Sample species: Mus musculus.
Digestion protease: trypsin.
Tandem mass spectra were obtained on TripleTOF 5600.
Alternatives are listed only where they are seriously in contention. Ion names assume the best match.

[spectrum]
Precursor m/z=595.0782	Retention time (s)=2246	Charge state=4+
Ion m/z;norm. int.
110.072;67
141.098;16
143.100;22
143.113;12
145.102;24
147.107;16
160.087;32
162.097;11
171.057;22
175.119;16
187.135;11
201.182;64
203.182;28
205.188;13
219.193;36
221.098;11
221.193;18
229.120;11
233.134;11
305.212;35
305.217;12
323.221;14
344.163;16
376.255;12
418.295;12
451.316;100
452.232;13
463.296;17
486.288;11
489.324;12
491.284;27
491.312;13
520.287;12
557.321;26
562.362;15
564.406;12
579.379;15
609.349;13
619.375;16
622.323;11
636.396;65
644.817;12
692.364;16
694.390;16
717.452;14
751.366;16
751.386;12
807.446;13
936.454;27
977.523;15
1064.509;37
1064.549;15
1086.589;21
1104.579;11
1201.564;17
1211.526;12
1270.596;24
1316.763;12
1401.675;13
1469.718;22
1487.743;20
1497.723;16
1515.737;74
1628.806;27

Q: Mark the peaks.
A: 451.316 y1 +K[+304.2054]; 579.379 y2 +Q; 636.396 y3 +G; 491.284 b1 +[+304.2054]-W; 622.323 b2 +M; 751.366 b3 +E; 936.454 b5 +AN; 1064.509 b6 +Q; 1201.564 b7 +H; 644.817 b8(2+) +S; 1401.675 b9 +L; 1515.737 b10 +N; 1628.806 b11 +I; 619.375 y3-NH3; 1270.596 b8-H2O; 1497.723 b10-H2O; 463.296 a1; 110.072 Imm-H; 305.212 whole tag

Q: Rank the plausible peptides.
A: [+304.2054]-WMEANQHSLNILGQK[+304.2054], very strong